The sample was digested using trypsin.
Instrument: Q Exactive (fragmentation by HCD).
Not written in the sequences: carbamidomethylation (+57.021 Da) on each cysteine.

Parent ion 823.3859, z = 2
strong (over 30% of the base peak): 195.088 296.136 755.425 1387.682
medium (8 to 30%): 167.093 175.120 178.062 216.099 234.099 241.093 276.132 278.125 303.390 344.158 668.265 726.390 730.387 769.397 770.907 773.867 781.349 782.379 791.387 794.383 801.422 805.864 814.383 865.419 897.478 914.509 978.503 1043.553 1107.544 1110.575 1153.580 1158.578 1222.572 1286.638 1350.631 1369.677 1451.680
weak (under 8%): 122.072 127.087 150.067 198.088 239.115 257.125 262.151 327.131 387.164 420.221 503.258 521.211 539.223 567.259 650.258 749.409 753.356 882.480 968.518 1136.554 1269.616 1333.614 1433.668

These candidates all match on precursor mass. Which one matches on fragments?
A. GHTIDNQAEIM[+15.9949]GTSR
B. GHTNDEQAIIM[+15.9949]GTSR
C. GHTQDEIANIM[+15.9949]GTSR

Candidate C. Matched b and y fragment ions: 8 for A, 8 for B and 16 for C.

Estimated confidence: 99%
Peak identities: 175.120 y1+, 262.151 y2+, 420.221 y4+, 567.259 y5+, 794.383 y7+, 865.419 y8+, 978.503 y9+, 1107.544 y10+, 1222.572 y11+, 1350.631 y12+, 1451.680 y13+, 195.088 b2+, 296.136 b3+, 539.223 b5+, 668.265 b6+, 781.349 b7+, 503.258 y5-CH4SO+, 730.387 y7-CH4SO+, 801.422 y8-CH4SO+, 914.509 y9-CH4SO+, 1043.553 y10-CH4SO+, 1158.578 y11-CH4SO+, 1286.638 y12-CH4SO+, 1333.614 y12-NH3+, 1387.682 y13-CH4SO+, 1433.668 y13-H2O+, 278.125 b3-H2O+, 521.211 b5-H2O+, 650.258 b6-H2O+, 167.093 a2+, 753.356 a7+, 791.387 p-CH4SO++, 814.383 p-H2O++, 239.115 internal HT